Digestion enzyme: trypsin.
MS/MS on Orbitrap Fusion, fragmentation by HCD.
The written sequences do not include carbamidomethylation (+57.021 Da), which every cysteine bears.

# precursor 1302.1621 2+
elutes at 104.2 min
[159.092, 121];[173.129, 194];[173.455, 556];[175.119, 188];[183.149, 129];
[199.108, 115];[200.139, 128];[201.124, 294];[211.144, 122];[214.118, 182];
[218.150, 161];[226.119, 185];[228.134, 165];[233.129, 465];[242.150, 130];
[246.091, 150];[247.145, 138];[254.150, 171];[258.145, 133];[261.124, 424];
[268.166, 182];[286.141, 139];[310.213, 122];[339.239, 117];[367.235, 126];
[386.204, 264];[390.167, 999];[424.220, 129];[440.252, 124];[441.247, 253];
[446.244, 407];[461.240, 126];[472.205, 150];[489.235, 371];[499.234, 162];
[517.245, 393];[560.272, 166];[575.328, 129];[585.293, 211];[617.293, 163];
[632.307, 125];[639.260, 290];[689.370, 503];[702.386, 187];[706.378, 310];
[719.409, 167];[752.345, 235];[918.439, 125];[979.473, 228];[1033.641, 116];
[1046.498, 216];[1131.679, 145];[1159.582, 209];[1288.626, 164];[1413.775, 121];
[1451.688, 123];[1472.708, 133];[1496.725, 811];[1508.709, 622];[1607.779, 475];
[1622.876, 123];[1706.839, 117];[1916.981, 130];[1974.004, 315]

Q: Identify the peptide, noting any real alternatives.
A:
1. ATVNMIGPLVVGYEIQNDNAGSGKR | very high

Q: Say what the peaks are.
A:
y1: 175.119
b3-H2O: 254.150
internal IGP: 268.166
internal PLV: 310.213
internal GPLV: 367.235
b4: 386.204
b5-H2O: 499.234
b5: 517.245
y6: 575.328
y7: 689.370
y9: 918.439
y10: 1046.498
y11: 1159.582
y12: 1288.626
y13: 1451.688
y14: 1508.709
y15: 1607.779
y16: 1706.839
y18: 1916.981
y19: 1974.004

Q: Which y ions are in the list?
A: y1, y6, y7, y9, y10, y11, y12, y13, y14, y15, y16, y18 and y19.

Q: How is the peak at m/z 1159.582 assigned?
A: m/z 1159.582, ion y11, the last 11 residues (IQNDNAGSGKR), charge 1+.